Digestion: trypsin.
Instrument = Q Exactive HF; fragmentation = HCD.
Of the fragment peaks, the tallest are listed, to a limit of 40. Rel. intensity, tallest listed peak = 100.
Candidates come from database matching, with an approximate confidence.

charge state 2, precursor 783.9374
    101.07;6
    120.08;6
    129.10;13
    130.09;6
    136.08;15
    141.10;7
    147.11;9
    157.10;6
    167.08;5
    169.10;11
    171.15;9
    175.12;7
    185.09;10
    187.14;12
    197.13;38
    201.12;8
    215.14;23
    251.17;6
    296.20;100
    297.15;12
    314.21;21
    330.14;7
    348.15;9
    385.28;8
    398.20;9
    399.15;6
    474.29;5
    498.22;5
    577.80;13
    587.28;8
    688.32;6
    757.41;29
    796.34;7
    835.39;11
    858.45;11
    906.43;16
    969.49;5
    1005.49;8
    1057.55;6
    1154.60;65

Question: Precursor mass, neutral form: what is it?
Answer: Computed: 1565.860 Da. Method: (m/z − 1.00728) × 2.

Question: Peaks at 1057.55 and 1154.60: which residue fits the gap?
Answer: For a gap of 97.05, the match is proline (P), with residue mass 97.05.

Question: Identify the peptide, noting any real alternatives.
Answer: LTVVPAQTPADDVLK - 99%

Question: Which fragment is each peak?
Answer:
y1: 147.11
y4: 474.29
y7: 757.41
y8: 858.45
y10: 1057.55
y11: 1154.60
y11++: 577.80
b2: 215.14
b3: 314.21
y1-H2O: 129.10
y1-NH3: 130.09
y9-NH3: 969.49
b2-H2O: 197.13
b3-H2O: 296.20
a2: 187.14
int(PA-CO): 141.10
int(PA): 169.10
int(TV): 201.12
int(PAQ): 297.15
int(PAQT): 398.20
int(PADD): 399.15
int(PADDV): 498.22
immonium Q: 101.07